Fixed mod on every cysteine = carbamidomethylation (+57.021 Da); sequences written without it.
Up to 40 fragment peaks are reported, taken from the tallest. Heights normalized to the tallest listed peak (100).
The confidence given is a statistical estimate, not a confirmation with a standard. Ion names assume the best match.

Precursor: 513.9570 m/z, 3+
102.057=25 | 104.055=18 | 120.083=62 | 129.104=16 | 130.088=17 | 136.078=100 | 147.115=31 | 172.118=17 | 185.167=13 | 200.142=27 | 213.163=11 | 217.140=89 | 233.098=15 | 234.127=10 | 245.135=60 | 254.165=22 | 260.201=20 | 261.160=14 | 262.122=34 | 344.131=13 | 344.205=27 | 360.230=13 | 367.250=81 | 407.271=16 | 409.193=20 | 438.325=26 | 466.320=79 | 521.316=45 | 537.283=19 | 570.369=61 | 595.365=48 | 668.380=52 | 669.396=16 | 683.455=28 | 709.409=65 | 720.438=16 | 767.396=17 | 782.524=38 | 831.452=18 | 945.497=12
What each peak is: 136.078: Y immonium; 367.250: b3+; 466.320: b4+; 709.409: b6+; 120.083: F immonium; 668.380: y5+; 595.365: b5+; 521.316: y4+; 262.122: internal FN; 147.115: y1+; 438.325: a4+; 102.057: E immonium; 254.165: b2+; 260.201: y2+; 409.193: internal FNF; 831.452: y6+; 130.088: y1-NH3+; 129.104: y1-H2O+; 407.271: y3+; 261.160: y4++; 185.167: internal LV-CO; 945.497: y7+; 213.163: internal LV; 234.127: internal FN-CO
Candidate: RPLVENYFNFIK (confidence 99%)
Chemical formula: C74H110N18O18; Calculated mass: 1538.8245 Da; Error: +16.0 ppm; Share of listed intensity explained: 64%; Cleavages seen: 10 of 11; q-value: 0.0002; Stretches of unproven order: R1-P2
Apparently also in the isolation window: MLVLPIVNK (2+), giving 245.135: b2+; 344.205: b3+; 360.230: y3+; 570.369: y5+; 683.455: y6+; 782.524: y7+

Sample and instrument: Conditions of this sample: material: bacterial cells; medium: meat simulation medium; time: exponential growth phase. Protease for the digest: trypsin. Acquisition details: instrument Q Exactive HF-X, fragmentation HCD.